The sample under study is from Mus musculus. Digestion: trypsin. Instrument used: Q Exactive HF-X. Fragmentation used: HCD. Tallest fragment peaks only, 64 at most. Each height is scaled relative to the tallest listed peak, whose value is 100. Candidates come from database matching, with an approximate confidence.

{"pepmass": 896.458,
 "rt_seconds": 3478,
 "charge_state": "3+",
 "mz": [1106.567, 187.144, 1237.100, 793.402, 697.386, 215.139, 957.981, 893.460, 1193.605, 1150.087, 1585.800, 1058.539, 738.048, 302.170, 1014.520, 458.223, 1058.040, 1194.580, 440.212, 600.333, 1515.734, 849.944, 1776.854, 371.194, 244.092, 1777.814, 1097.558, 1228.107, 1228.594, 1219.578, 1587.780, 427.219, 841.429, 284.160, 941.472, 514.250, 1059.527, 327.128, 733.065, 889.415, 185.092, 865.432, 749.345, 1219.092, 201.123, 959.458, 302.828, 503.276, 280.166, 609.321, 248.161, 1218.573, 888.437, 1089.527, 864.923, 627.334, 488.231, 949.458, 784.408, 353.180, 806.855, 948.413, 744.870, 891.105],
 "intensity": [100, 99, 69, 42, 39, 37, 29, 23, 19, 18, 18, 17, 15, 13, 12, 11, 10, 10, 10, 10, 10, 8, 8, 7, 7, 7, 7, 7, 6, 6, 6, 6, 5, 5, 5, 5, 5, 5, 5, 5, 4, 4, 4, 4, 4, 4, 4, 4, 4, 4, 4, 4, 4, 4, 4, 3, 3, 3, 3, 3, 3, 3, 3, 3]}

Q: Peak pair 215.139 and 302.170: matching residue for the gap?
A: They sit 87.031 apart, and that matches serine (S) (residue mass 87.032).

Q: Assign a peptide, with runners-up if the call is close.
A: TISSSPSIESLPGGREFTGSPPPSATK
Estimated confidence: 99%
Close rivals: none

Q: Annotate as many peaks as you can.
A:
185.092 → int(SP)
187.144 → a2
201.123 → int(IS)
215.139 → b2
248.161 → y2
284.160 → b3-H2O
302.170 → b3
353.180 → int(PPSA)
371.194 → b4-H2O
427.219 → int(PSIE)
458.223 → b5-H2O
503.276 → y5
514.250 → int(PSIES)
600.333 → y6
627.334 → int(PSIESL)
697.386 → y7
744.870 → y15²⁺
784.408 → y8
793.402 → y16²⁺
841.429 → y9
849.944 → y17²⁺
864.923 → b17-NH3²⁺
865.432 → b17-NH3²⁺+i
893.460 → y18²⁺
949.458 → y19-NH3²⁺
957.981 → y19²⁺
1014.520 → y20²⁺
1058.040 → y21²⁺
1058.539 → y21²⁺+i
1097.558 → y22-H2O²⁺
1106.567 → y22²⁺
1150.087 → y23²⁺
1193.605 → y24²⁺
1228.107 → y25-H2O²⁺
1228.594 → y25-NH3²⁺
1237.100 → y25²⁺
1585.800 → y16

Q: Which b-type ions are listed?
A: b2 and b3.

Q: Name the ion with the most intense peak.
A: The identity of the m/z 1106.567 peak is y22²⁺: the last 22 residues (PSIESLPGGREFTGSPPPSATK), charge 2+.